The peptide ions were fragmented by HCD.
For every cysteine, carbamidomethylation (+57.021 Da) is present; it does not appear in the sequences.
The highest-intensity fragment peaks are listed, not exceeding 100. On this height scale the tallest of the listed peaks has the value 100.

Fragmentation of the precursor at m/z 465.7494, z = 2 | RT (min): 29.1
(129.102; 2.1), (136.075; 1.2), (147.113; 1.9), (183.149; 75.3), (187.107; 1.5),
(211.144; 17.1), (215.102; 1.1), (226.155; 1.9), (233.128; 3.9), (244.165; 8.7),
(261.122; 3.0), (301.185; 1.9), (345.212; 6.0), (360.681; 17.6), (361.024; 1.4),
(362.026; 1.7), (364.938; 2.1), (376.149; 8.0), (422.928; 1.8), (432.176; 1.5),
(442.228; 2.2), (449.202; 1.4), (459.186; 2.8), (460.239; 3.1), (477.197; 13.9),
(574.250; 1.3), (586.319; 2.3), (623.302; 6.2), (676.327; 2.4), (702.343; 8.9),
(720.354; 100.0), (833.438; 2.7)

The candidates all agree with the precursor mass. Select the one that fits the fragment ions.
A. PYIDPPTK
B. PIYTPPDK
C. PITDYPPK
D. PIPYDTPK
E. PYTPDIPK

PIPYDTPK, labeled D.

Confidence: 99%
Annotated peaks: y6 720.354, a2 183.149, y6++ 360.681, b2 211.144, PYDT internal 477.197, y6-H2O 702.343, y2 244.165, PYD internal 376.149, y5 623.302, y3 345.212, PY-CO internal 233.128, y4 460.239, PY internal 261.122, y7 833.438, y4-H2O 442.228, y1-H2O 129.102, y2-H2O 226.155, y1 147.113, PYDTP internal 574.250, immonium Y 136.075